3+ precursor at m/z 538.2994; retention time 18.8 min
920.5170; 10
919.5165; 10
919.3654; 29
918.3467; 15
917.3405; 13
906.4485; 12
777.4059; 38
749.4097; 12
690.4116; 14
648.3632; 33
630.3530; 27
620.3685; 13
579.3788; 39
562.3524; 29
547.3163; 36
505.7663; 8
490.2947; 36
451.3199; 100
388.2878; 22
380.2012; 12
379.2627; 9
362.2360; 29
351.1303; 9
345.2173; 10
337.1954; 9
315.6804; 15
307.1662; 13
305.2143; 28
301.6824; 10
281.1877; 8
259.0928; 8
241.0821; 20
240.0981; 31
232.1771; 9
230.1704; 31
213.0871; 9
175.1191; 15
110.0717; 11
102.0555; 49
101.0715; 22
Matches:
1) (tmtpro)-GQGTEEQQK(tmtpro) (almost certain)
Molecular formula: C55[13C]14H115N15[15N]4O24; Calculated mass: 1611.8713 Da; Precursor mass error: +3.1 ppm; Matched intensity: 64%; Bonds covered: 8 of 8; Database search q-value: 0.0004; Order taken from the database: none
Peak assignments: 451.3199 [y1], 579.3788 [y2], 362.2360 [b1], 490.2947 [b2], 547.3163 [b3], 648.3632 [b4], 777.4059 [b5], 906.4485 [b6], 562.3524 [y2-NH3], 690.4116 [y3-NH3], 630.3530 [b4-H2O], 620.3685 [a4], 749.4097 [a5], 241.0821 [EE-H2O internal], 259.0928 [EE internal], 101.0715 [immonium Q], 102.0555 [immonium E], 305.2143 [cleaved tag]

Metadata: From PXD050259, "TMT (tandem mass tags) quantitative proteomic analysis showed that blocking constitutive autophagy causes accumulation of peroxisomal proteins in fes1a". Organism of origin: Arabidopsis thaliana. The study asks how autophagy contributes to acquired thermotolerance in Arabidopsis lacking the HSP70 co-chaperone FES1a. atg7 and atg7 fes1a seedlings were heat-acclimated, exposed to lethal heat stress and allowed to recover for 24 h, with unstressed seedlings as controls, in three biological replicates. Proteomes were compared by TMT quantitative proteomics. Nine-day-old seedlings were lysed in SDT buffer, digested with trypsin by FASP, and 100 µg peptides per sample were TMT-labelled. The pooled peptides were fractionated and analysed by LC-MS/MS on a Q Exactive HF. Sample details: material: seedlings; medium: MS solid medium. Proteins were subjected to digestion with trypsin. Instrument and fragmentation method: Q Exactive HF, HCD.